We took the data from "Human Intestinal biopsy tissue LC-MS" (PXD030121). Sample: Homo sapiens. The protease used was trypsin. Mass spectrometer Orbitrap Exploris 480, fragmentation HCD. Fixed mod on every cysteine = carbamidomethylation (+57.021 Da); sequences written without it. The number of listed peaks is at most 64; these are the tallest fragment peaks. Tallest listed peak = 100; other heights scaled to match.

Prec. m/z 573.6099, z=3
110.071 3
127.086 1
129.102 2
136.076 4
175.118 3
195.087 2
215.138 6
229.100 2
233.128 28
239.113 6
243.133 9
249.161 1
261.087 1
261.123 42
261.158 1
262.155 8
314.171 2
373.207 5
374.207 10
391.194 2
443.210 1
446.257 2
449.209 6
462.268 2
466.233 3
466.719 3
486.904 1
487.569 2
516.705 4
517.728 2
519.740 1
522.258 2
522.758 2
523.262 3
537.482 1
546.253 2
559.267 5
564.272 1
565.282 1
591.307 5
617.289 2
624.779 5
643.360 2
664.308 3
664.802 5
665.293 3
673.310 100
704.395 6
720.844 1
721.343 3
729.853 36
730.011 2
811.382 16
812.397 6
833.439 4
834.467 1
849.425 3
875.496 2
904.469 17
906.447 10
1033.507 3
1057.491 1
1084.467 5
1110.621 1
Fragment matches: 175.12 (y1+ +R), 262.16 (y2+ +S), 391.19 (y3+ +E), 617.29 (y5+ +PE), 466.23 (y8++ +ASR), 559.27 (y10++ +GE), 624.78 (y11++ +M), 673.31 (y12++ +P), 449.21 (y12+++), 729.85 (y13++ +L), 486.90 (y13+++), 811.38 (y14++ +Y), 261.12 (b2+ +PY), 374.21 (b3+ +L), 664.31 (y12-H2O++), 664.80 (y12-NH3++), 720.84 (y13-H2O++), 721.34 (y13-NH3++), 233.13 (a2+), 229.10 (internal PM), 136.08 (imm(Y))
Peptide candidates: {"PYLPMGEASRPEESR": "99%"}
Mods: none
Mass error: -0.9 ppm
Intensity explained: 67%
Bond coverage: 10 of 14
Source protein: ARF GTPase-activating protein GIT2 (GIT2, Q14161)
Species: Homo sapiens
Neutral mass: 1717.808 Da